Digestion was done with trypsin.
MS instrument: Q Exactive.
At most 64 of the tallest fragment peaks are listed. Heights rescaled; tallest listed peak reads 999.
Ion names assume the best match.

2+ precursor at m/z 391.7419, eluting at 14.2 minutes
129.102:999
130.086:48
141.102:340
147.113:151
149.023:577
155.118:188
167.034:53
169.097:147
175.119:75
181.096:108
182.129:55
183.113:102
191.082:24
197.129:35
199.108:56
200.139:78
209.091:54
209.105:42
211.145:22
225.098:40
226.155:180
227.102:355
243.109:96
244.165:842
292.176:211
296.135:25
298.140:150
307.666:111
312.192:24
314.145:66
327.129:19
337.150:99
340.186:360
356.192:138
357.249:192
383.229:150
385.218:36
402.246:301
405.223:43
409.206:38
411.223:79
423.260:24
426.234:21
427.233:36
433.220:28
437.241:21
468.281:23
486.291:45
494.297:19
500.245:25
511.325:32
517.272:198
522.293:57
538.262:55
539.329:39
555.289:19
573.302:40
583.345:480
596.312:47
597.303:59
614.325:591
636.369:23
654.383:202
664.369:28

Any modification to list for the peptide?
The answer is no.

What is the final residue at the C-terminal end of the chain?
K = lysine.

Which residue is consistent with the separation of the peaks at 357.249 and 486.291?
Measured gap 129.042 versus residue mass 129.043: a match to glutamate (E).

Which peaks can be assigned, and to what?
147.113 y1 +K, 244.165 y2 +P, 357.249 y3 +L, 486.291 y4 +E, 583.345 y5 +P, 292.176 y5^2+, 654.383 y6 +A, 200.139 b2 +KA, 426.234 b4 +PE, 636.369 b6 +LP, 129.102 y1-H2O, 130.086 y1-NH3, 226.155 y2-H2O, 468.281 y4-H2O, 182.129 b2-H2O, 183.113 b2-NH3, 409.206 b4-NH3, 522.293 b5-NH3, 383.229 p-NH3^2+, 298.140 APE internal, 340.186 PEL internal, 411.223 APEL internal, 437.241 PELP internal

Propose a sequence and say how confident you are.
KAPELPK
Conf.: confident, 99%

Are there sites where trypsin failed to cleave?
Uncut after K1; total 1.

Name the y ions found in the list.
y1, y2, y3, y4, y5 and y6.

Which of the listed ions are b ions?
b2, b4 and b6.

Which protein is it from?
Dipeptidyl-peptidase 5 (AFUA_2G09030, P0C959, Aspergillus fumigatus), residues 246 to 252 (other genes whose proteins hold it: 1).